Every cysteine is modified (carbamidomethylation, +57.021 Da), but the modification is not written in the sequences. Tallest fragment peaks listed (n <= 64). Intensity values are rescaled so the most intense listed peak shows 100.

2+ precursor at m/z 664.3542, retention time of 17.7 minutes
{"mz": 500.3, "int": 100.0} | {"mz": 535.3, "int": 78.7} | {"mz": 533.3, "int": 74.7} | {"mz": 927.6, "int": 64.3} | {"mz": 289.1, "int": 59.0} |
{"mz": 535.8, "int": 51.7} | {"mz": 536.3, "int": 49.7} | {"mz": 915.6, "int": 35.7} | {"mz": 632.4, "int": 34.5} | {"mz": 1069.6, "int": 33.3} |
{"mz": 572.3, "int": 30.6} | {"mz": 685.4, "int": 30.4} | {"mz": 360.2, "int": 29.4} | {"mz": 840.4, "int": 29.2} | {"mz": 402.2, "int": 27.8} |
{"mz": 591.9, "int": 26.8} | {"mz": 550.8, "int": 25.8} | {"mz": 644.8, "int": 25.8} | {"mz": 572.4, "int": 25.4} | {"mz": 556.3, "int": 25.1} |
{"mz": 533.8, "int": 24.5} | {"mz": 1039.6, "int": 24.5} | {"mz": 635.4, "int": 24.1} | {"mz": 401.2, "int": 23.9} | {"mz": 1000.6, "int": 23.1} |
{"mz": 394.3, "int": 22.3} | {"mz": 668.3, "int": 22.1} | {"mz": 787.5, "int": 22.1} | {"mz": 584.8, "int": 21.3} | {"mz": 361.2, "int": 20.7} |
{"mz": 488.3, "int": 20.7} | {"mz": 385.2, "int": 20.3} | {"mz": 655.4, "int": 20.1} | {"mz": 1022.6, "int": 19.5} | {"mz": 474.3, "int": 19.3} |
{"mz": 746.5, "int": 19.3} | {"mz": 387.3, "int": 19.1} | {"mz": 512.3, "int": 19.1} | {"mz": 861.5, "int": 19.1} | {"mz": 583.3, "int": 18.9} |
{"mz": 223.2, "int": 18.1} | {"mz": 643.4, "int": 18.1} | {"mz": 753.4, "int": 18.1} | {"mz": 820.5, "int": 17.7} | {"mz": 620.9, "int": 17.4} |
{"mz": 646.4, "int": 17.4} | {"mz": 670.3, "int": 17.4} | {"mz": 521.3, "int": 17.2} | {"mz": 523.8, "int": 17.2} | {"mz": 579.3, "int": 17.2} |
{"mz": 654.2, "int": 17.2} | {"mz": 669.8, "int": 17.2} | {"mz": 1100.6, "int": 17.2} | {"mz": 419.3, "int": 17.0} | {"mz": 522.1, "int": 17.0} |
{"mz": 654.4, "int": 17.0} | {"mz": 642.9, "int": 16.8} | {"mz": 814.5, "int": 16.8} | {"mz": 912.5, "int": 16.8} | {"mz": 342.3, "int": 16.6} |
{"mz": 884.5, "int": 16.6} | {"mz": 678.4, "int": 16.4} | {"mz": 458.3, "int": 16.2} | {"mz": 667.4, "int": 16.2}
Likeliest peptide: CQILQLPNVDK (prob. 0.95)
PTMs: only the fixed ones
Mass error: -2.1 ppm
Share of listed intensity explained: 17%
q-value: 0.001
Source protein: Protein translocation protein SEC63 (SEC63, P14906)
Species: Saccharomyces cerevisiae
Precursor neutral mass: 1326.694 Da
Peptide ends: one end was not made by the enzyme
Order not fixed by the main ion series: C1-Q2, L4-Q5, P7-N8, V9-K11
Ion assignments:
{"mz": 500.3, "int": 100.0} (unknown) | {"mz": 535.3, "int": 78.7} (unknown) | {"mz": 533.3, "int": 74.7} (unknown) | {"mz": 927.6, "int": 64.3} (unknown) | {"mz": 289.1, "int": 59.0} (b2) |
{"mz": 535.8, "int": 51.7} (unknown) | {"mz": 536.3, "int": 49.7} (unknown) | {"mz": 915.6, "int": 35.7} (unknown) | {"mz": 632.4, "int": 34.5} (unknown) | {"mz": 1069.6, "int": 33.3} (unknown) |
{"mz": 572.3, "int": 30.6} (y5) | {"mz": 685.4, "int": 30.4} (y6) | {"mz": 360.2, "int": 29.4} (unknown) | {"mz": 840.4, "int": 29.2} (unknown) | {"mz": 402.2, "int": 27.8} (b3) |
{"mz": 591.9, "int": 26.8} (unknown) | {"mz": 550.8, "int": 25.8} (unknown) | {"mz": 644.8, "int": 25.8} (unknown) | {"mz": 572.4, "int": 25.4} (unknown) | {"mz": 556.3, "int": 25.1} (unknown) |
{"mz": 533.8, "int": 24.5} (unknown) | {"mz": 1039.6, "int": 24.5} (y9) | {"mz": 635.4, "int": 24.1} (unknown) | {"mz": 401.2, "int": 23.9} (unknown) | {"mz": 1000.6, "int": 23.1} (unknown) |
{"mz": 394.3, "int": 22.3} (unknown) | {"mz": 668.3, "int": 22.1} (unknown) | {"mz": 787.5, "int": 22.1} (unknown) | {"mz": 584.8, "int": 21.3} (unknown) | {"mz": 361.2, "int": 20.7} (y3) |
{"mz": 488.3, "int": 20.7} (unknown) | {"mz": 385.2, "int": 20.3} (b3-17) | {"mz": 655.4, "int": 20.1} (precursor-18^2) | {"mz": 1022.6, "int": 19.5} (y9-17) | {"mz": 474.3, "int": 19.3} (unknown) |
{"mz": 746.5, "int": 19.3} (unknown) | {"mz": 387.3, "int": 19.1} (unknown) | {"mz": 512.3, "int": 19.1} (unknown) | {"mz": 861.5, "int": 19.1} (unknown) | {"mz": 583.3, "int": 18.9} (unknown) |
{"mz": 223.2, "int": 18.1} (unknown) | {"mz": 643.4, "int": 18.1} (b5) | {"mz": 753.4, "int": 18.1} (unknown) | {"mz": 820.5, "int": 17.7} (unknown) | {"mz": 620.9, "int": 17.4} (unknown) |
{"mz": 646.4, "int": 17.4} (unknown) | {"mz": 670.3, "int": 17.4} (unknown) | {"mz": 521.3, "int": 17.2} (unknown) | {"mz": 523.8, "int": 17.2} (unknown) | {"mz": 579.3, "int": 17.2} (unknown) |
{"mz": 654.2, "int": 17.2} (unknown) | {"mz": 669.8, "int": 17.2} (unknown) | {"mz": 1100.6, "int": 17.2} (unknown) | {"mz": 419.3, "int": 17.0} (unknown) | {"mz": 522.1, "int": 17.0} (unknown) |
{"mz": 654.4, "int": 17.0} (unknown) | {"mz": 642.9, "int": 16.8} (unknown) | {"mz": 814.5, "int": 16.8} (unknown) | {"mz": 912.5, "int": 16.8} (unknown) | {"mz": 342.3, "int": 16.6} (unknown) |
{"mz": 884.5, "int": 16.6} (unknown) | {"mz": 678.4, "int": 16.4} (unknown) | {"mz": 458.3, "int": 16.2} (y4-17) | {"mz": 667.4, "int": 16.2} (unknown)

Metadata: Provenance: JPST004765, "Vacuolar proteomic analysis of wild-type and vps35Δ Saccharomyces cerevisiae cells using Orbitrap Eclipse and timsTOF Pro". Species of origin: Saccharomyces cerevisiae. Sample conditions: strain: BY4741; material: isolated vacuoles; genotype: vps35 deletion; time: stationary phase. Cleaved with trypsin. Fragment tolerance: 0.5 m/z.